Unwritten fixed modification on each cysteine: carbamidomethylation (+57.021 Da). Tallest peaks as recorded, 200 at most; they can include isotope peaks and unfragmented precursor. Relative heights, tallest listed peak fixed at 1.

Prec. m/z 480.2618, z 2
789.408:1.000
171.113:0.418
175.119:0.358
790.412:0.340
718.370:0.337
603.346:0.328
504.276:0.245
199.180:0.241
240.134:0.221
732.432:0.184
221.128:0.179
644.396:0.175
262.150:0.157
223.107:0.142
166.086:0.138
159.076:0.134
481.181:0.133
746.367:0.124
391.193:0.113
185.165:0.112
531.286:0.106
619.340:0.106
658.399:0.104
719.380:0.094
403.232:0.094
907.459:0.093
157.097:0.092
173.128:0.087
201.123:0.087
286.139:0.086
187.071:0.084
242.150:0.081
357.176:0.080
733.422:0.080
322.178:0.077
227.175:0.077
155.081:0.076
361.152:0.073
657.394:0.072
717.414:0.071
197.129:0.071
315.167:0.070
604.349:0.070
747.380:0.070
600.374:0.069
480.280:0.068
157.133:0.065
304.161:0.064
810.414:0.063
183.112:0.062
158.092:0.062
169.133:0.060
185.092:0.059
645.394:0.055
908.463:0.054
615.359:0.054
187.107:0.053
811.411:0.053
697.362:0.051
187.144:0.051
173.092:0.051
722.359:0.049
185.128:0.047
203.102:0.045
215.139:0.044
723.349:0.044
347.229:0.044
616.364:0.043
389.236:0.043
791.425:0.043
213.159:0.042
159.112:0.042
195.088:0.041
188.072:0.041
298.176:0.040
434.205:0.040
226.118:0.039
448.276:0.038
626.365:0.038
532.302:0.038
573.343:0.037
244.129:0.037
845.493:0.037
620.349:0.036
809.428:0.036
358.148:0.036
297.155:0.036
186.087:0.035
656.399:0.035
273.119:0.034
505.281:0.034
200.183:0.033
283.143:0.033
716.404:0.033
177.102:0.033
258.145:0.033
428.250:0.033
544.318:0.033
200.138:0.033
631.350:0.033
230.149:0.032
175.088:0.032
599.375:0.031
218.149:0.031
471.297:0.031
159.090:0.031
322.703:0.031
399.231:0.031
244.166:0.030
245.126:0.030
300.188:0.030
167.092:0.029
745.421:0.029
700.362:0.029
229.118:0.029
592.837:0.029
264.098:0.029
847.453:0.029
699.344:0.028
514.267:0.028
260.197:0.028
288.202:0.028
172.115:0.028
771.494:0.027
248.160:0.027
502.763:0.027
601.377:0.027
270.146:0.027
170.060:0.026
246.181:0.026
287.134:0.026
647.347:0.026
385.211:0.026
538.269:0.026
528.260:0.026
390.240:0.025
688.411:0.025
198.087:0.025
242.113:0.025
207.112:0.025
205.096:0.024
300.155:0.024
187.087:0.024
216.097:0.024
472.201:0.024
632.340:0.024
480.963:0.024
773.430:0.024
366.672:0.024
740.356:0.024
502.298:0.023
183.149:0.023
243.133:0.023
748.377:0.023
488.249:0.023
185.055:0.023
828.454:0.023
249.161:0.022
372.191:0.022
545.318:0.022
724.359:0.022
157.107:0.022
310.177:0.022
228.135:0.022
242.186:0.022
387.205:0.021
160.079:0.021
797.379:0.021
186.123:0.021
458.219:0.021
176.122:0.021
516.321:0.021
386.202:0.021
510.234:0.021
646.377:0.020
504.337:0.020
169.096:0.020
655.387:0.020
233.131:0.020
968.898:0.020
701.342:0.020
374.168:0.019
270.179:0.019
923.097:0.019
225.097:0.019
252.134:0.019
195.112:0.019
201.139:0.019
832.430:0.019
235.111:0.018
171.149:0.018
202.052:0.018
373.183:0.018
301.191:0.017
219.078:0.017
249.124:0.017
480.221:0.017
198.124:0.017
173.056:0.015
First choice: AVADVLESR
Reliability: 99%
Mods: none | Theoretical neutral mass: 958.5084 Da | Error: +0.7 ppm | Explained intensity: 34% | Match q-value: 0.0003 | Neutral mass: 958.509 Da | Residues whose order the peaks leave open: A1-V2
Annotated peaks:
- y1-H2O, 157.107
- y1-NH3, 158.092
- b2, 171.113
- b2 iso1, 172.115
- y1, 175.119
- y1 iso1, 176.122
- b3, 242.150
- y4-NH3²⁺, 244.129
- y2-NH3, 245.126
- y2, 262.150
- int VAD, 286.139
- b4, 357.176
- y3-H2O, 373.183
- y3-NH3, 374.168
- y7-H2O²⁺, 386.202
- y3, 391.193
- y4, 504.276
- y4 iso1, 505.281
- y5, 603.346
- y5 iso1, 604.349
- y6-H2O, 700.362
- y6-NH3, 701.342
- y6, 718.370
- y6 iso1, 719.380
- y7, 789.408
- y7 iso1, 790.412

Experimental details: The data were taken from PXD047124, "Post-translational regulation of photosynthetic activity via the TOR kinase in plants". The sample was sourced from Nicotiana benthamiana. Sample conditions: material: leaf; treatment: biotin labelling; time: 30 min; extract: streptavidin enrichment of biotinylated proteins. The sample was digested using trypsin. Instrument: Q Exactive (fragmentation by HCD).